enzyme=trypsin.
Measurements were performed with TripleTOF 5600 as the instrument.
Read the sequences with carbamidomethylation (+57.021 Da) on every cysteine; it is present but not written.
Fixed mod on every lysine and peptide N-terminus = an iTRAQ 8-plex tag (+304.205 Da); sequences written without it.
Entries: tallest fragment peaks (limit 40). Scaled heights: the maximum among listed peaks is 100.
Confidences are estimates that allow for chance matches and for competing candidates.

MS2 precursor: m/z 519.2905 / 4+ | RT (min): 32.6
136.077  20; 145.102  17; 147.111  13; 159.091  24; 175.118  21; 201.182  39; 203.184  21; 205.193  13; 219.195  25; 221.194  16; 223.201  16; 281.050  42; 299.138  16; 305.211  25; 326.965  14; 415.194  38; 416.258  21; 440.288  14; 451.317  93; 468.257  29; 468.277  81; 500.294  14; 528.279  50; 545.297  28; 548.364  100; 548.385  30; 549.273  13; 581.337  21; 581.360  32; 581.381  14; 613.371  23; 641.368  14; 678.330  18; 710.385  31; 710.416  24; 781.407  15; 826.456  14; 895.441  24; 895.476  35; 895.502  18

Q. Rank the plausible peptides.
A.
1. YLEANMTQSALPK [confident, 99%]

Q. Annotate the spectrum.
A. 451.317 y1 | 548.364 y2 | 468.277 b1 | 581.360 b2 | 710.416 b3 | 895.476 b5 | 581.337 y8-H2O^2 | 440.288 a1 | 136.077 Y immonium | 305.211 whole tag

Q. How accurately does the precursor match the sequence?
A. Theory gives m/z 519.2920; the error is then -2.9 ppm.

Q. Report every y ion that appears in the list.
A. y1 and y2.